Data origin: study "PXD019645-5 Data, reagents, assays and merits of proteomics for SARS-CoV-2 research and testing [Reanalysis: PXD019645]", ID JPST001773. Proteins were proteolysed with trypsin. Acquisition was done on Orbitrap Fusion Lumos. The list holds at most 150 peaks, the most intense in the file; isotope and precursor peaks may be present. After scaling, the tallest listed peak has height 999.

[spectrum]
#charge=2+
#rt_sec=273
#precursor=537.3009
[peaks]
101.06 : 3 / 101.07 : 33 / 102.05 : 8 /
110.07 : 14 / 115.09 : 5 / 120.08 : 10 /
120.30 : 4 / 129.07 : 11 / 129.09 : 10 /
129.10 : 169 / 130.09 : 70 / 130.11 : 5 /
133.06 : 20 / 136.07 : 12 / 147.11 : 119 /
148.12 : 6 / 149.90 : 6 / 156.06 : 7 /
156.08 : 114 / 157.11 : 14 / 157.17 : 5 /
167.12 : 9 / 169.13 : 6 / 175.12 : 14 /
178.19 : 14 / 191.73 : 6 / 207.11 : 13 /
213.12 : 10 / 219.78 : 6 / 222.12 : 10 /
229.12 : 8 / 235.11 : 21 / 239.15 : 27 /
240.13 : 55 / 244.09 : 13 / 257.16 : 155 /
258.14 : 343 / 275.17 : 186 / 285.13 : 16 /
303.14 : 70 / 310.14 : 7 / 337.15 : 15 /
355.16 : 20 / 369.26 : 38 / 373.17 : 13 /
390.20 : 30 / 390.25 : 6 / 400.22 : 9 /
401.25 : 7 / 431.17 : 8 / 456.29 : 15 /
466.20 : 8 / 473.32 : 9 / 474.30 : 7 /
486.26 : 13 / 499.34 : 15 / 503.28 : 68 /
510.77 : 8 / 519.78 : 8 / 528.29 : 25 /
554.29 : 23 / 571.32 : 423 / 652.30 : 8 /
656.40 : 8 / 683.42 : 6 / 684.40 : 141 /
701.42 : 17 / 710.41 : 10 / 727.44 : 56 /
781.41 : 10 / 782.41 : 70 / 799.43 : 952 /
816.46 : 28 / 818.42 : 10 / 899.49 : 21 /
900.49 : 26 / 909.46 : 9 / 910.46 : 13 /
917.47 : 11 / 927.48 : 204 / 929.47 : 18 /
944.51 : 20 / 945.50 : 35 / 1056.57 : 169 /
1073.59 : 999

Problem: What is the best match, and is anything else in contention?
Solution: RVLSDLDQK (0.99)

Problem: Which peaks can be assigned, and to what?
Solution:
| m/z | ion |
|---|---|
| 1073.59 | precursor |
| 799.43 | b7 |
| 571.32 | b5 |
| 258.14 | y2-NH3 |
| 927.48 | b8 |
| 275.17 | y2 |
| 129.10 | y1-H2O |
| 257.16 | y2-H2O |
| 684.40 | b6 |
| 147.11 | y1 |
| 782.41 | b7-NH3 |
| 130.09 | y1-NH3 |
| 503.28 | y4 |
| 369.26 | b3 |
| 101.07 | immonium Q |
| 390.20 | y3 |
| 239.15 | b2-NH3 |
| 528.29 | precursor-H2O 2+ |
| 554.29 | b5-NH3 |
| 899.49 | y8-H2O |
| 456.29 | b4 |
| 910.46 | b8-NH3 |
| 244.09 | internal DQ |
| 373.17 | y3-NH3 |
| 486.26 | y4-NH3 |
| 781.41 | b7-H2O |
| 818.42 | y7 |
| 400.22 | b7 2+ |
| 229.12 | internal DL |
| 148.12 | y1 M+1 |
| 130.11 | y1-H2O M+1 |

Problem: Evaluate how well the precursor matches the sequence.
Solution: Since the calculated m/z is 537.3011, the error works out to -0.4 ppm.

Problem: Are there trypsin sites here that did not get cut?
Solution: 1 in total, after R1.

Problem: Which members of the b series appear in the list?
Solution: b3, b4, b5, b6, b7 and b8.

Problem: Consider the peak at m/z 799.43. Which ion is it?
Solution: The peak at m/z 799.43 comes from b7, that is, the first 7 residues (RVLSDLD), charge 1+.